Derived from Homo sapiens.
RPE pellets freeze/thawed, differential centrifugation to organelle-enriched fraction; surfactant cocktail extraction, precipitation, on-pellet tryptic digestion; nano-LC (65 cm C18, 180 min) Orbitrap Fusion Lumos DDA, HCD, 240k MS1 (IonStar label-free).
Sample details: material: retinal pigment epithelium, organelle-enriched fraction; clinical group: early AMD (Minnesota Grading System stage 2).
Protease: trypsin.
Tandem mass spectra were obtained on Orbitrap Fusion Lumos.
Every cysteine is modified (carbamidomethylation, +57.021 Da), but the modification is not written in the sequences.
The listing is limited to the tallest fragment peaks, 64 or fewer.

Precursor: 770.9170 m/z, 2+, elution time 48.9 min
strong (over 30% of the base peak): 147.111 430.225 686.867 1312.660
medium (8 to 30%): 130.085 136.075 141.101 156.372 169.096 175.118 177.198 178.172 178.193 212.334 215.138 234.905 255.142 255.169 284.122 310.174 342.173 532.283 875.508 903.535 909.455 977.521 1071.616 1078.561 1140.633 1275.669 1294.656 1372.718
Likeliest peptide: PAPPLRPSAALCYK, 0.90
Modified residues: only the fixed ones | Calculated monoisotopic mass: 1539.8232 Da | Error: -2.4 ppm | Source protein: Rho guanine nucleotide exchange factor 7 (ARHGEF7, Q14155) | Protein positions: 657-670 | Species: Homo sapiens | Measured neutral mass: 1539.819 Da | Residues whose order the peaks leave open: P1-A2, P4-R6, P7-L11
Fragment ions:
130.085 y1-NH3
136.075 imm. Y
141.101 a2
147.111 y1
169.096 b2
310.174 y2
686.867 y12 2+
909.455 y8
1071.616 b11
1275.669 y11
1372.718 y12